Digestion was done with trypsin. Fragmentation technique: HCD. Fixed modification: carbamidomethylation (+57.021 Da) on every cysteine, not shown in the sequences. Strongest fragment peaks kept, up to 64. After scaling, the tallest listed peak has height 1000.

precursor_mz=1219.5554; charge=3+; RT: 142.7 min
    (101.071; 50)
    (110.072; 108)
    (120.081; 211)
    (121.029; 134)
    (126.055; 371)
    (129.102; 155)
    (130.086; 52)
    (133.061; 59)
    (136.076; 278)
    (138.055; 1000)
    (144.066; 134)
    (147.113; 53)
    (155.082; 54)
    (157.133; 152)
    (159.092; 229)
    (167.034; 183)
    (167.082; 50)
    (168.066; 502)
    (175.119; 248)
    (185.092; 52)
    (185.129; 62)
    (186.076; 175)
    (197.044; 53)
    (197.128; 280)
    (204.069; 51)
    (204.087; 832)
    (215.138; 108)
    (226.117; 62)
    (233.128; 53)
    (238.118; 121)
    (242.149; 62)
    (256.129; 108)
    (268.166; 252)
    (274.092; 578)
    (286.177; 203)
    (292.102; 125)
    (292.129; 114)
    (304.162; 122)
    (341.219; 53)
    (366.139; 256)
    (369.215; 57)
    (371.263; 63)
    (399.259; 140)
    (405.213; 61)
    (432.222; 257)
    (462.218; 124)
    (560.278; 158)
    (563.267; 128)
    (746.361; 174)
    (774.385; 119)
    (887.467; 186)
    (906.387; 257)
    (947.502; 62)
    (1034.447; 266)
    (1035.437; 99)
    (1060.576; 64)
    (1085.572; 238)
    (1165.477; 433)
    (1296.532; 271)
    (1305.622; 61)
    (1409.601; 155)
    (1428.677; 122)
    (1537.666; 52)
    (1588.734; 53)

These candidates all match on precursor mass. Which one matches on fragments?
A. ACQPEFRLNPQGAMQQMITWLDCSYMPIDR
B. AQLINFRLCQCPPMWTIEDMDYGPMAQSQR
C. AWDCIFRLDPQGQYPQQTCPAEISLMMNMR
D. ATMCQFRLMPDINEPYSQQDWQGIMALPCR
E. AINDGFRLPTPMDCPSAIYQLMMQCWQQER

E, namely AINDGFRLPTPMDCPSAIYQLMMQCWQQER. Matched b and y ions per candidate: 1 for A, 1 for B, 1 for C, 1 for D and 17 for E.

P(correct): 0.99
Annotated peaks: imm Q at 101.07, imm F at 120.08, imm Y at 136.08, a2 at 157.13, imm W at 159.09, y1 at 175.12, b2 at 185.13, internal-PSA-H2O at 238.12, internal-PSA at 256.13, y2 at 304.16, internal-PSAI at 369.22, internal-IYQ at 405.21, y3 at 432.22, y4 at 560.28, y5 at 746.36, b7 at 774.39, b8 at 887.47, y6 at 906.39, y7 at 1034.45, b10 at 1085.57, y8 at 1165.48, y9 at 1296.53, y10 at 1409.60, b13 at 1428.68, y11 at 1537.67, b14 at 1588.73